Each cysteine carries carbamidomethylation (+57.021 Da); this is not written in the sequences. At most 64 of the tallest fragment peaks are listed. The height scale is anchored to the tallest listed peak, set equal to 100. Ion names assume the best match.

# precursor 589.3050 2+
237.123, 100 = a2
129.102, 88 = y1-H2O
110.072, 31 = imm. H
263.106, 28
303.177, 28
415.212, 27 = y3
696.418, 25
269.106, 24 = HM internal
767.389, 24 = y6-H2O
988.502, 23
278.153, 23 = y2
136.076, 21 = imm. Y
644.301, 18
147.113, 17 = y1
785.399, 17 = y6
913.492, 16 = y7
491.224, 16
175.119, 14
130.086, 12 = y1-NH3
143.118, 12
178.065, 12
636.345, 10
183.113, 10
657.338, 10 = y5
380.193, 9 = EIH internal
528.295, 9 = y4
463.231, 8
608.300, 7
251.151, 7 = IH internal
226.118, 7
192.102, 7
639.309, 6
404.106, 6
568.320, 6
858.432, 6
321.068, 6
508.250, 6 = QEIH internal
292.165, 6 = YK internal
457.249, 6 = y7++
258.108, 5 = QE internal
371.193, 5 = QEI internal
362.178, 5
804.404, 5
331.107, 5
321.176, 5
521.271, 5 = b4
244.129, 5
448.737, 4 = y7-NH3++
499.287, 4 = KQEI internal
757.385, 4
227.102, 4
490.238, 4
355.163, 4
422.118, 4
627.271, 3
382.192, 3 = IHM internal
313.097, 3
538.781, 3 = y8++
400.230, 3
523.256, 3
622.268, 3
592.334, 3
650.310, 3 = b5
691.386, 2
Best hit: TYKQEIHMK
Confidence: 0.99
Chemical formula: C52H84N14O15S
Bonds covered: 8 of 8
Residues whose order the peaks leave open: none

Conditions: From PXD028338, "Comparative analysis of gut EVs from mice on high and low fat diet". The biological material was derived from Mus musculus. Conditions of this sample: material: small intestine-derived extracellular vesicles; treatment: high-fat diet; extract: ultracentrifugation and sucrose cushion EV pellet. Proteins were proteolysed with trypsin. Note that the instrument was Q Exactive HF.